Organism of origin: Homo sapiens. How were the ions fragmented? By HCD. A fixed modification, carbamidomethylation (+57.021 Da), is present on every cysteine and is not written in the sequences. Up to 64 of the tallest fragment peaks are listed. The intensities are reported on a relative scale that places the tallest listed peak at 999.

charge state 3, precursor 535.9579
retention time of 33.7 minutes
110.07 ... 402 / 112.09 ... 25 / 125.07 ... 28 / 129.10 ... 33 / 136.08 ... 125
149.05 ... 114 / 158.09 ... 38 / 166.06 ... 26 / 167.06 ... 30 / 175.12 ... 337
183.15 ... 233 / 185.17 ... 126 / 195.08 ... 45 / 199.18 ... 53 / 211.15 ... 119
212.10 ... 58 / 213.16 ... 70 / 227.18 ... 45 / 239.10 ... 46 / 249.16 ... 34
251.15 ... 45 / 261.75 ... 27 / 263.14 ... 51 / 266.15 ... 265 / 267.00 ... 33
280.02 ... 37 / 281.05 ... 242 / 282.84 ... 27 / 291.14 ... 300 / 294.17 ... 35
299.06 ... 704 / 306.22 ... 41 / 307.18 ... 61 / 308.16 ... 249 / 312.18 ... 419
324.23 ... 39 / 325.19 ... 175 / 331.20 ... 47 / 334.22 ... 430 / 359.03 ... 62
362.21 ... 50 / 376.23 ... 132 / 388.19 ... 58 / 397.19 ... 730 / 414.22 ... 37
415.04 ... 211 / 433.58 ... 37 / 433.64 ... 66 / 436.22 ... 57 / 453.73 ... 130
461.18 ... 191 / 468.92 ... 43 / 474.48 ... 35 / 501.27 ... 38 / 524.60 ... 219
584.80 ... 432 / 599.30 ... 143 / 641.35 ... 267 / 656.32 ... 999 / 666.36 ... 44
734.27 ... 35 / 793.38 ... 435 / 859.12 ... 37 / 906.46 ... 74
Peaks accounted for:
mz,ion
175.12,y1
312.18,y2
599.30,y5
656.32,y6
793.38,y7
397.19,y7^2
906.46,y8
453.73,y8^2
584.80,y10^2
641.35,y11^2
212.10,b2
325.19,b3
158.09,y1-17
294.17,y2-18
388.19,y7-18^2
195.08,b2-17
307.18,b3-18
308.16,b3-17
183.15,internal PI-28
185.17,internal IV-28
199.18,internal II-28
211.15,internal PI
213.16,internal IV
227.18,internal II
251.15,internal LH
263.14,internal VY
324.23,internal PII
376.23,internal IVY
414.22,internal YLH
110.07,imm(H)
112.09,imm(R-17)
136.08,imm(Y)
Best hit: NPIIVYLHGSAEHR (prob. 99%)
Elemental formula: C72H112N22O20
Precursor mass error: +5.9 ppm
Intensity explained: 63%
Cleavages seen: 9 of 13
Protein's organism: Homo sapiens
Neutral mass: 1604.852 Da